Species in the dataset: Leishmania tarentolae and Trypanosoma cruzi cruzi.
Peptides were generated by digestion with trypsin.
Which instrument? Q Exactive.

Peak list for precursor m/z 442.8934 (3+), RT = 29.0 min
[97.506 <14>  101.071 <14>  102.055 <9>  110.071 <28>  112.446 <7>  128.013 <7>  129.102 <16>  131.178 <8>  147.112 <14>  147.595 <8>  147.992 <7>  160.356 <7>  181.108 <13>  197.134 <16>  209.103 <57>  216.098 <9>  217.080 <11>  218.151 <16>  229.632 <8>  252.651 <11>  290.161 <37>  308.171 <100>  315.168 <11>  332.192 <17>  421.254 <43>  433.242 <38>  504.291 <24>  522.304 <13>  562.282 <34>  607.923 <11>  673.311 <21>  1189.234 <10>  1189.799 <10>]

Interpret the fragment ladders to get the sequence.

The 3+ precursor at m/z 442.8934 corresponds to a neutral mass of 1325.658 Da.

y series, C-terminal residue first, counted from water plus a proton (19.018):
y1 147.112: +128.094 = K
y2 218.151: +71.039 = A
y3 332.192: +114.041 = N
y4 433.242: +101.050 = T
y5 562.282: +129.040 = E
MH+ minus the last y ion: 764.38 = a gap, left open

b series | from N-terminus | start H+ (1.007):
b2 209.103: +208.096 = possibly A + H
b3 308.171: +99.068 = V
b4 421.254: +113.083 = L/I
b5 522.304: +101.050 = T

Between the cleavages of b 522.304 and y 562.282, by the precursor mass: 243.09 = possibly D + Q, or E + N, or G + W

Together the steps give [208.096 Da]VLT[243.09 Da]ETNAK, with each open stretch written as its mass. Each L may be isoleucine.

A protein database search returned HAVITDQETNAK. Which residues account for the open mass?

HA weighs 208.096, for the gap of 208.096.
DQ weighs 243.086, for the gap of 243.09.
Peptide mass: 1325.658 Da (calculated).

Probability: 99%
Annotated peaks: 308.171: b3 | 209.103: b2 | 421.254: b4 | 433.242: y4 | 290.161: b3-H2O | 562.282: y5 | 110.071: Imm-H | 504.291: b5-H2O | 673.311: y6-NH3 | 332.192: y3 | 129.102: y1-H2O | 218.151: y2 | 101.071: Imm-Q | 147.112: y1 | 522.304: b5 | 181.108: a2 | 217.080: int TD | 315.168: y3-NH3 | 252.651: b5-H2O^2 | 102.055: Imm-E | 216.098: int TN